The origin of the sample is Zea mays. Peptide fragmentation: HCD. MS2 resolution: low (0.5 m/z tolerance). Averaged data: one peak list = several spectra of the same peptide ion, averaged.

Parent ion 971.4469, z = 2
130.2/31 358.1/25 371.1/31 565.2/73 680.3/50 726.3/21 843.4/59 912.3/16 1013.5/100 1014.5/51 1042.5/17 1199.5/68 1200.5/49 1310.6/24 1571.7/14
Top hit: QEIDEQWGLYDGFDVK [90%]
Modified residues: none
Monoisotopic mass: 1940.8792 Da
Backbone bonds with an ion: 6 of 15
Taxon: Zea mays
Fragment annotation:
130.2/31 [?] 358.1/25 [?] 371.1/31 [b3] 565.2/73 [y5] 680.3/50 [y6] 726.3/21 [b6-NH3] 843.4/59 [y7] 912.3/16 [b7-NH3] 1013.5/100 [y9] 1014.5/51 [y9 isotope] 1042.5/17 [?] 1199.5/68 [y10] 1200.5/49 [y10 isotope] 1310.6/24 [y11-NH3] 1571.7/14 [y13]